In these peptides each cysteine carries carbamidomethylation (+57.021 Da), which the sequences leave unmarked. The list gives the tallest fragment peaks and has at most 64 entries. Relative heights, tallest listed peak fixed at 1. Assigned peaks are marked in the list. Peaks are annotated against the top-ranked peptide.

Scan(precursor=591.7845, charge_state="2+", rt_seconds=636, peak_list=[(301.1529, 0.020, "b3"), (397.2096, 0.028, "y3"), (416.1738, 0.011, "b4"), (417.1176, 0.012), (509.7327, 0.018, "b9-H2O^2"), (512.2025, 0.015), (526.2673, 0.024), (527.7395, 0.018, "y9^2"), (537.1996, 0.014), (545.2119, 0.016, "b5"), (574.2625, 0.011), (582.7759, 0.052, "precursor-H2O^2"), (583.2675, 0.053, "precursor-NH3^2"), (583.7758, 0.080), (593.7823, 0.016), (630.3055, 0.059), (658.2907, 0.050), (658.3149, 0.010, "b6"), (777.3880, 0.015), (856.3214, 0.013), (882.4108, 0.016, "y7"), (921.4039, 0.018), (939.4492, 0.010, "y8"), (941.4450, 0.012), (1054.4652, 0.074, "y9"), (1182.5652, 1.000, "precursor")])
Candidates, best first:
* KDGDELQYSK: 0.99
Molecular formula: C50H79N13O20
Calculated mass: 1181.5564 Da
Precursor error: -1.7 ppm
Share of listed intensity explained: 80%
Backbone bonds with an ion: 7 of 9
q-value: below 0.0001
Stretches of unproven order: Y8-K10

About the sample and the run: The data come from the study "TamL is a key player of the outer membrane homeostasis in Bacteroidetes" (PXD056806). Taxon: Flavobacterium johnsoniae. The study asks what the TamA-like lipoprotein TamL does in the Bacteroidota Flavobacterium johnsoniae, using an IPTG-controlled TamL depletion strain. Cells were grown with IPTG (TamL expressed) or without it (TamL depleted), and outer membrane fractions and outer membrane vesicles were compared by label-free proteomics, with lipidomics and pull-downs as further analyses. Recorded for this sample: medium: CYE medium. Proteins were subjected to digestion with trypsin. Analysis was carried out on timsTOF Pro.